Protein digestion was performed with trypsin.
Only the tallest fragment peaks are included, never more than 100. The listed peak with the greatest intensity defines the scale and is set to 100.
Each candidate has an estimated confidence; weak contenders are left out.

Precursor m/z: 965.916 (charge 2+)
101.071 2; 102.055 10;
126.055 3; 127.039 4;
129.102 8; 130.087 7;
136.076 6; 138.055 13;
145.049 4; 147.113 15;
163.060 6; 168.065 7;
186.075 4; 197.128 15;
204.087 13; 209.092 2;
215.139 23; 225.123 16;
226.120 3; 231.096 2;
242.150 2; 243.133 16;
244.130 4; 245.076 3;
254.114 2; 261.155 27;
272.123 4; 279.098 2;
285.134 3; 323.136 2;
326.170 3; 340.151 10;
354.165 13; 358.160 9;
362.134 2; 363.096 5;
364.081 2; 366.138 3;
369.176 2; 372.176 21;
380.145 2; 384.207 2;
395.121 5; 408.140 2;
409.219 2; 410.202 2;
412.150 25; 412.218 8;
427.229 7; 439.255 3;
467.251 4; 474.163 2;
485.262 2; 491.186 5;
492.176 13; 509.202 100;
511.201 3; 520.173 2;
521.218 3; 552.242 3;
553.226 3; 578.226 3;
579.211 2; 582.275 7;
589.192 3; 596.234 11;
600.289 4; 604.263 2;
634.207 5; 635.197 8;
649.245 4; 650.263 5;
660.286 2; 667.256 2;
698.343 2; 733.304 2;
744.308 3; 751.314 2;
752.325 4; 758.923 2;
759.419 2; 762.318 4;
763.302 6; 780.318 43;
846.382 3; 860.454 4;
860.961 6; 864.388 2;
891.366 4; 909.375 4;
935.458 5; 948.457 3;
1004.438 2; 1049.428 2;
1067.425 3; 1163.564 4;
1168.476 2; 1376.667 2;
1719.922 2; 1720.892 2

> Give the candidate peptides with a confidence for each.
EIEIDYTGTEPSSPC[Trioxidation]NK 0.90

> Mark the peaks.
m/z 147.113: y1
m/z 261.155: y2
m/z 412.150: y3
m/z 509.202: y4
m/z 596.234: y5
m/z 780.318: y7
m/z 1067.425: y10
m/z 1168.476: y11
m/z 243.133: b2
m/z 372.176: b3
m/z 485.262: b4
m/z 600.289: b5
m/z 129.102: y1-H2O
m/z 130.087: y1-NH3
m/z 244.130: y2-NH3
m/z 395.121: y3-NH3
m/z 492.176: y4-NH3
m/z 578.226: y5-H2O
m/z 579.211: y5-NH3
m/z 1049.428: y10-H2O
m/z 225.123: b2-H2O
m/z 354.165: b3-H2O
m/z 467.251: b4-H2O
m/z 582.275: b5-H2O
m/z 846.382: b7-H2O
m/z 102.055: a1
m/z 215.139: a2
m/z 231.096: int TE
m/z 254.114: int PSS-H2O
m/z 272.123: int PSS
m/z 279.098: int DY
m/z 340.151: int EID-H2O
m/z 358.160: int EID
m/z 362.134: int DYT-H2O
m/z 363.096: int PC[Trioxidation]N
m/z 369.176: int PSSP
m/z 380.145: int DYT
m/z 520.173: int PSSPC[Trioxidation]
m/z 136.076: Imm-Y

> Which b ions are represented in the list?
b2, b3, b4 and b5.

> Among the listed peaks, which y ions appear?
y1, y2, y3, y4, y5, y7, y10 and y11.